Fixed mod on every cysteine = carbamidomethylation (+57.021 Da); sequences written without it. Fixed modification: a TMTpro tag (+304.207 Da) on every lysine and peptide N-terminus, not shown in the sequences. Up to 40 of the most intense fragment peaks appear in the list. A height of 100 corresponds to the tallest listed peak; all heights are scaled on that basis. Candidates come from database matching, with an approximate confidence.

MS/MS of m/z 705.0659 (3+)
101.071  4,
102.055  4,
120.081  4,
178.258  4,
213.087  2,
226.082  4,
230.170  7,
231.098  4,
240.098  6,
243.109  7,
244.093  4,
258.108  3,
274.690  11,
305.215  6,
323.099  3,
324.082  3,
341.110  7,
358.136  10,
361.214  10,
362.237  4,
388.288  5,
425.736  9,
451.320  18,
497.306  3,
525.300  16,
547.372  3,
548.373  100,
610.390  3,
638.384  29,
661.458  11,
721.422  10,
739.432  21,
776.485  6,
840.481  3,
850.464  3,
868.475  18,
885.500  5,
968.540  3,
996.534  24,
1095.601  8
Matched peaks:
101.07  Q immonium
102.06  E immonium
213.09  internal-TE-H2O
231.10  internal-TE
240.10  internal-EQ-H2O
243.11  internal-NQ
244.09  internal-QD
258.11  internal-EQ
274.69  y2(2+)
305.22  cleaved tag
358.14  internal-NQD
362.24  b1
451.32  y1
497.31  a2
525.30  b2
548.37  y2
610.39  a3
638.38  b3
661.46  y3
721.42  b4-H2O
739.43  b4
776.49  y4
840.48  a5
850.46  b5-H2O
868.48  b5
968.54  a6
996.53  b6
1095.60  b7
What it could be: {"GYLTEQVNQDLPK": "99%"}
Mods: only the fixed ones
Chemical formula: C82[13C]14H155N19[15N]4O29
Monoisotopic mass: 2112.1712 Da
Error: +2.2 ppm
Intensity explained: 84%
Backbone bonds with an ion: 11 of 12
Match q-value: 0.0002
From protein: Phosphoenolpyruvate carboxykinase [GTP], mitochondrial (Pck2, Q8BH04)
Position in protein: 612-624
Species: Mus musculus
Stretches of unproven order: N8-Q9

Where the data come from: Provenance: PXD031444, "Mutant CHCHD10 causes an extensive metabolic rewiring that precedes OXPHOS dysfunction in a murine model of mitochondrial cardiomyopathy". The sample originates from Mus musculus. Digestion of the proteins employed trypsin. The measurements used Orbitrap Fusion Lumos as the mass spectrometer and HCD for fragmentation.